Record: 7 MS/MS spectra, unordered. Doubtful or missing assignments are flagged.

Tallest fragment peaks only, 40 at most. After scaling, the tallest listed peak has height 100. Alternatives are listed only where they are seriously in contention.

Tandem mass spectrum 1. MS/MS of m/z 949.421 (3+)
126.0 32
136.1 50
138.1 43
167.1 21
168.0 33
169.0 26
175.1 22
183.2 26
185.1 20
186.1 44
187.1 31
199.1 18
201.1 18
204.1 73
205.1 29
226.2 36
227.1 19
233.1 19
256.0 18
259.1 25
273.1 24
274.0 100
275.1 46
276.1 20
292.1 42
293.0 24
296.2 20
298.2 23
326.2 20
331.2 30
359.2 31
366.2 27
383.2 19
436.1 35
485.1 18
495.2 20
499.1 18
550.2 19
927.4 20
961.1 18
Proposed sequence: unidentified

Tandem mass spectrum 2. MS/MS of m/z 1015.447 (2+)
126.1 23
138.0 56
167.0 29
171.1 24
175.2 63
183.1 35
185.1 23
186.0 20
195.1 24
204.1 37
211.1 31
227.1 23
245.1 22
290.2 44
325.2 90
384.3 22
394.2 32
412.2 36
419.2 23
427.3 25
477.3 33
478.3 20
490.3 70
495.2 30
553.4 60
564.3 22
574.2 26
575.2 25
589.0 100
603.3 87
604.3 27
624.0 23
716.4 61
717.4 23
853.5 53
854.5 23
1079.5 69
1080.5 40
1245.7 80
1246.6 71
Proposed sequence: [Ammonia-loss]-QVNSTSSPS[Phospho]PEHLLAEDR
Conf.: 0.70
Runners-up: [Ammonia-loss]-QVNST[Phospho]SSPSPEHLLAEDR - 0.15; [Ammonia-loss]-QVNSTSS[Phospho]PSPEHLLAEDR - 0.10
Same sequence; the site is what is uncertain.
Annotation for the first candidate:
175.2 y1
290.2 y2
419.2 y3
490.3 y4
603.3 y5
716.4 y6
853.5 y7
624.0 y10(2+)
211.1 b2
325.2 b3
412.2 b4
1245.7 y11-H3PO4
394.2 b4-H2O
495.2 b5-H2O
183.1 a2
384.3 a4
1079.5 y9 or b11-H3PO4
604.3 y5 M+1
717.4 y6 M+1
854.5 y7 M+1

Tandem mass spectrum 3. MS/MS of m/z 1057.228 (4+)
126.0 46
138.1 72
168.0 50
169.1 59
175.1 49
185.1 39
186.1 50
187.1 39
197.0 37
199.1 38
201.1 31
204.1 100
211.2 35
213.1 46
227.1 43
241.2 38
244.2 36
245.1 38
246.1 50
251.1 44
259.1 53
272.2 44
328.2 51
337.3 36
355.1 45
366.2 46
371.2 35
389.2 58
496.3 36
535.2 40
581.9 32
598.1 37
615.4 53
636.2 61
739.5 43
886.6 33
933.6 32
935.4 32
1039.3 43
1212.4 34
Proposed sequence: not identified

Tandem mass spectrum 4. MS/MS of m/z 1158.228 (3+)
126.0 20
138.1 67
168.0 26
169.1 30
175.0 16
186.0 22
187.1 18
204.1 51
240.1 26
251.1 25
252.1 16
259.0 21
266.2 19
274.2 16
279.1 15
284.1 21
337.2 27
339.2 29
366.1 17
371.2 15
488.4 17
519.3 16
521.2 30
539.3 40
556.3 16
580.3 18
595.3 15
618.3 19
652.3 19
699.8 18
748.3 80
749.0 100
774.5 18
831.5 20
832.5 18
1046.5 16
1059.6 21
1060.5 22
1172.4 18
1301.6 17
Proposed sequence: none found

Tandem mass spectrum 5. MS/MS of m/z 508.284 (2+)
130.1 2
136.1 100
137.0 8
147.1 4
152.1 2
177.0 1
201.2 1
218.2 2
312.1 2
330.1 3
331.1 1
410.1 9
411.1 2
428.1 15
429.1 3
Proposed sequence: unidentified

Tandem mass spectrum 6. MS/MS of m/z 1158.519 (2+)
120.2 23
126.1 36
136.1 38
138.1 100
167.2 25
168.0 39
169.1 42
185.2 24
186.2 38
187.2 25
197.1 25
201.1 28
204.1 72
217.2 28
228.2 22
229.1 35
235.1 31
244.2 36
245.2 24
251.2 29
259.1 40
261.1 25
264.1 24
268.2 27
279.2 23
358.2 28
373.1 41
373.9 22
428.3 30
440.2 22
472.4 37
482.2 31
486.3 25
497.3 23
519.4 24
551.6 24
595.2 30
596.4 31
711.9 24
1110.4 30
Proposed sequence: none found

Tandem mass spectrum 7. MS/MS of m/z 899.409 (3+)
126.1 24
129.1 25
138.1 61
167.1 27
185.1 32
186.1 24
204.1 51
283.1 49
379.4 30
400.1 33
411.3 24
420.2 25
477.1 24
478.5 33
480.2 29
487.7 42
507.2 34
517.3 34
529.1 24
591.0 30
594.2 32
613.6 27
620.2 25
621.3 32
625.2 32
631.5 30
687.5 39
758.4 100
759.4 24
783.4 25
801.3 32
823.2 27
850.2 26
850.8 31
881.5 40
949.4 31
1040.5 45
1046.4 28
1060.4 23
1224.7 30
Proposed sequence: unknown

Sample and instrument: Sample organism: Mus musculus. The instrument in this experiment was Orbitrap Fusion Lumos. Expect fragment mass errors of up to 0.5 m/z.